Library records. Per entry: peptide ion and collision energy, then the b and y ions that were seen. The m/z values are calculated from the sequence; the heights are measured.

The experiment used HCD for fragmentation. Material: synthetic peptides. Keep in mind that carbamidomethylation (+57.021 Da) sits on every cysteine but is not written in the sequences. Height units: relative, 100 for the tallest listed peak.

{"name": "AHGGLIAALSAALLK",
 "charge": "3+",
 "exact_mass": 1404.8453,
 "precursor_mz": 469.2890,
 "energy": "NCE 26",
 "mzs": [147.113, 209.103, 260.197, 266.125, 275.161, 301.697, 310.679, 323.146, 346.198, 358.239, 373.281, 393.758, 402.740, 429.276, 436.230, 444.318, 446.256, 481.775, 515.355, 517.293, 549.314, 573.835, 602.387, 620.352, 691.389, 715.471, 786.508, 804.473, 857.545, 1033.579, 1146.663],
 "intensities": [4, 3, 7, 1, 2, 4, 15, 1, 18, 15, 4, 2, 4, 2, 25, 11, 5, 1, 23, 2, 35, 1, 100, 51, 62, 35, 18, 2, 7, 1, 1],
 "ion": ["y1", "b2", "y2", "b3", "b6++", "y6++", "b7++", "b4", "b8++", "y7++", "y3", "y8++", "b9++", "y9++", "b5", "y4", "b10++", "b11++", "y5", "b12++", "b6", "b13++", "y6", "b7", "b8", "y7", "y8", "b9", "y9", "b12", "b13"]}

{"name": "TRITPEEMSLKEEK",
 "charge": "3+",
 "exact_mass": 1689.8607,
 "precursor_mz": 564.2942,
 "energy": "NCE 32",
 "mzs": [147.113, 186.124, 236.648, 267.150, 276.155, 285.174, 323.692, 349.695, 367.208, 371.240, 405.198, 414.217, 432.728, 472.288, 479.737, 497.250, 523.253, 533.293, 561.771, 610.297, 643.842, 646.377, 660.821, 698.383, 708.364, 717.363, 733.409, 772.885, 827.426, 864.450, 958.466, 993.492, 1045.498, 1122.535, 1158.582, 1219.588, 1286.677],
 "intensities": [27, 1, 8, 2, 35, 14, 7, 14, 23, 8, 23, 24, 37, 100, 5, 11, 7, 35, 1, 15, 1, 28, 2, 86, 32, 3, 82, 17, 100, 36, 13, 17, 11, 5, 14, 2, 1],
 "ion": ["y1", "b3++", "b4++", "y4++", "y2", "b5++", "y5++", "b6++", "y6++", "b3", "y3", "b7++", "y7++", "b4", "b8++", "y8++", "b9++", "y4", "y9++", "y10++", "b11++", "y5", "y11++", "b6", "b12++", "y12++", "y6", "b13++", "b7", "y7", "b8", "y8", "b9", "y9", "b10", "y10", "b11"]}

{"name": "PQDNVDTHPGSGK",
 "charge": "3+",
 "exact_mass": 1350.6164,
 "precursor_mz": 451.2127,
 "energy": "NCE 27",
 "mzs": [147.113, 223.124, 226.119, 291.653, 341.146, 342.177, 348.188, 445.241, 449.225, 454.199, 455.188, 506.246, 554.257, 563.760, 582.299, 603.263, 627.789, 669.284, 683.347, 770.332, 798.374],
 "intensities": [7, 7, 20, 6, 4, 70, 7, 100, 5, 26, 11, 10, 9, 33, 8, 7, 15, 29, 13, 5, 11],
 "ion": ["y1", "y5++", "b2", "y6++", "b3", "y7++", "y4", "y5", "y9++", "b8++", "b4", "y10++", "b5", "y11++", "y6", "b12++", "y12++", "b6", "y7", "b7", "y8"]}

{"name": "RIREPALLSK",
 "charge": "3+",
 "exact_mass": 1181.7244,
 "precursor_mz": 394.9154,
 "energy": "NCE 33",
 "mzs": [147.113, 213.650, 234.145, 270.192, 278.172, 314.705, 326.698, 347.229, 362.217, 418.759, 426.294, 460.313, 475.301, 513.819, 518.817, 531.350, 555.336, 628.403, 652.389, 723.426, 836.510, 949.594],
 "intensities": [28, 7, 20, 2, 13, 1, 4, 5, 56, 100, 4, 3, 43, 1, 19, 2, 1, 3, 1, 6, 11, 1],
 "ion": ["y1", "b3++", "y2", "b2", "b4++", "y6++", "b5++", "y3", "b6++", "b7++", "b3", "y4", "b8++", "y9++", "b9++", "y5", "b4", "y6", "b5", "b6", "b7", "b8"]}

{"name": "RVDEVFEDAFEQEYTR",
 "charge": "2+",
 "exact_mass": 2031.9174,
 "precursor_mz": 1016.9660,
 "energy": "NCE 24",
 "mzs": [175.119, 256.177, 371.204, 439.230, 500.246, 599.315, 696.331, 746.383, 875.426, 972.442, 990.453, 1043.479, 1061.490, 1158.506, 1208.558, 1337.601, 1434.617, 1533.686, 1594.702, 1662.728, 1777.755, 1876.824],
 "intensities": [18, 8, 63, 13, 16, 6, 18, 4, 14, 9, 98, 100, 5, 16, 6, 16, 7, 7, 9, 28, 4, 7],
 "ion": ["y1", "b2", "b3", "y3", "b4", "b5", "y5", "b6", "b7", "y7", "b8", "y8", "b9", "y9", "b10", "b11", "y11", "y12", "b13", "y13", "y14", "y15"]}

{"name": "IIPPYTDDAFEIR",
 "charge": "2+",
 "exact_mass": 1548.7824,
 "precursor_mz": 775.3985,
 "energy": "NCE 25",
 "mzs": [175.119, 227.175, 288.203, 324.228, 565.262, 613.788, 635.351, 662.314, 718.856, 750.378, 865.405, 966.453, 1129.516, 1226.569, 1323.622],
 "intensities": [1, 1, 1, 1, 1, 1, 1, 100, 1, 1, 1, 1, 1, 2, 3],
 "ion": ["y1", "b2", "y2", "b3", "y9++", "y10++", "y5", "y11++", "y12++", "y6", "y7", "y8", "y9", "y10", "y11"]}

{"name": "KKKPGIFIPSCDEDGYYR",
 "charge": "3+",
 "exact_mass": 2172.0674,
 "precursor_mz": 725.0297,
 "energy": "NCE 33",
 "mzs": [129.102, 175.119, 257.197, 338.182, 385.292, 400.263, 456.805, 501.246, 505.331, 539.201, 558.267, 631.243, 652.450, 673.294, 687.785, 799.519, 802.337, 912.603, 917.364, 958.946, 1077.394, 1164.426, 1261.479],
 "intensities": [94, 52, 28, 11, 16, 27, 29, 5, 3, 6, 100, 81, 22, 31, 4, 30, 46, 37, 30, 3, 27, 48, 92],
 "ion": ["b2++", "y1", "b2", "y2", "b3", "b7++", "b8++", "y3", "b9++", "y8++", "y4", "y10++", "b6", "y5", "y11++", "b7", "y6", "b8", "y7", "y16++", "y8", "y9", "y10"]}

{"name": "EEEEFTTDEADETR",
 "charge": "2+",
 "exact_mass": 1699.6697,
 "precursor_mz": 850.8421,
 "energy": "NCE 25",
 "mzs": [175.119, 259.092, 276.167, 388.135, 405.209, 517.178, 519.223, 520.236, 591.273, 592.757, 657.278, 664.246, 720.316, 721.799, 765.294, 786.321, 835.343, 866.341, 936.391, 981.368, 1037.438, 1110.411, 1181.448, 1184.507, 1313.549, 1442.592],
 "intensities": [4, 35, 9, 12, 7, 16, 2, 12, 17, 4, 2, 13, 19, 7, 8, 1, 39, 2, 65, 3, 100, 2, 1, 53, 20, 11],
 "ion": ["y1", "b2", "y2", "b3", "y3", "b4", "y9++", "y4", "y5", "y10++", "y11++", "b5", "y6", "y12++", "b6", "y13++", "y7", "b7", "y8", "b8", "y9", "b9", "b10", "y10", "y11", "y12"]}

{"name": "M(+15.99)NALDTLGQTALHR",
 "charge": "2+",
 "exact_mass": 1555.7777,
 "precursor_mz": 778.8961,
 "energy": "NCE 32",
 "mzs": [175.119, 262.086, 312.178, 333.123, 425.262, 446.207, 496.299, 498.783, 556.296, 561.234, 597.347, 612.838, 648.357, 662.281, 705.378, 725.405, 775.365, 782.427, 832.387, 895.511, 960.445, 996.559, 1061.493, 1111.585, 1224.670, 1295.707, 1382.673, 1409.750],
 "intensities": [27, 87, 24, 100, 14, 11, 15, 2, 3, 11, 22, 4, 6, 6, 2, 13, 2, 93, 1, 37, 2, 50, 1, 79, 45, 18, 1, 3],
 "ion": ["y1", "b2", "y2", "b3", "y3", "b4", "y4", "y9++", "y10++", "b5", "y5", "y11++", "y12++", "b6", "y13++", "y6", "b7", "y7", "b8", "y8", "b9", "y9", "b10", "y10", "y11", "y12", "b13", "y13"]}

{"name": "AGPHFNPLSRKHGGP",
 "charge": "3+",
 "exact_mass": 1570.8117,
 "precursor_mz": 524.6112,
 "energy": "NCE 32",
 "mzs": [116.071, 129.066, 173.092, 226.119, 230.114, 312.648, 361.174, 363.178, 367.172, 369.704, 426.246, 474.772, 495.267, 510.246, 531.794, 539.283, 603.331, 605.328, 624.289, 651.369, 671.860, 673.857, 700.371, 722.384, 728.881, 738.401, 750.895, 851.485, 948.537, 1062.580, 1077.559, 1205.654, 1209.649],
 "intensities": [65, 6, 27, 4, 13, 3, 9, 17, 21, 3, 2, 38, 14, 10, 31, 7, 22, 100, 39, 4, 5, 70, 11, 18, 22, 37, 6, 5, 12, 6, 1, 3, 2],
 "ion": ["y1", "b2", "y2", "b3", "y3", "b6++", "b7++", "b4", "y4", "y7++", "y8++", "y9++", "y5", "b5", "y10++", "b10++", "b11++", "y11++", "b6", "y6", "b12++", "y12++", "b13++", "y13++", "b14++", "y7", "y14++", "y8", "y9", "y10", "b10", "b11", "y11"]}

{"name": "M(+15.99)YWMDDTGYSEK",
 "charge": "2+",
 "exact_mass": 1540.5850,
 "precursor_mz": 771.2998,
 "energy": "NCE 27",
 "mzs": [147.113, 276.155, 311.106, 363.187, 497.185, 526.251, 583.272, 616.250, 628.226, 684.320, 799.347, 914.374, 1045.414, 1179.412, 1231.494, 1394.557],
 "intensities": [7, 3, 51, 19, 70, 6, 12, 4, 6, 25, 19, 53, 100, 3, 96, 14],
 "ion": ["y1", "y2", "b2", "y3", "b3", "y4", "y5", "y10++", "b4", "y6", "y7", "y8", "y9", "b9", "y10", "y11"]}

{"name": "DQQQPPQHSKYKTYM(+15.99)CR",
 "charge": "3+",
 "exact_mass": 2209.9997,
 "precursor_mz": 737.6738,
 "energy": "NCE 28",
 "mzs": [175.119, 244.093, 335.150, 372.151, 437.699, 500.210, 519.231, 583.278, 587.784, 597.263, 626.794, 669.315, 694.315, 695.324, 733.363, 746.296, 759.353, 783.887, 807.879, 856.406, 874.391, 920.435, 959.433, 984.464, 1037.454, 1046.465, 1165.549, 1252.581],
 "intensities": [1, 18, 1, 15, 1, 10, 1, 1, 1, 1, 3, 1, 1, 4, 2, 3, 2, 1, 9, 100, 1, 5, 1, 5, 1, 1, 1, 1],
 "ion": ["y1", "b2", "y2", "b3", "y6++", "b4", "y7++", "y8++", "b10++", "b5", "y9++", "b11++", "b6", "y10++", "b12++", "y5", "y11++", "b13++", "y12++", "y13++", "y6", "y14++", "b8", "y15++", "y7", "b9", "y8", "y9"]}

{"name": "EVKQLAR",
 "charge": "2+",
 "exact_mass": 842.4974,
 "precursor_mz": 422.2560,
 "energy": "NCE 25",
 "mzs": [175.119, 229.118, 246.156, 308.200, 357.735, 359.240, 485.272, 487.299, 615.394],
 "intensities": [54, 5, 24, 79, 42, 54, 4, 100, 59],
 "ion": ["y1", "b2", "y2", "y5++", "y6++", "y3", "b4", "y4", "y5"]}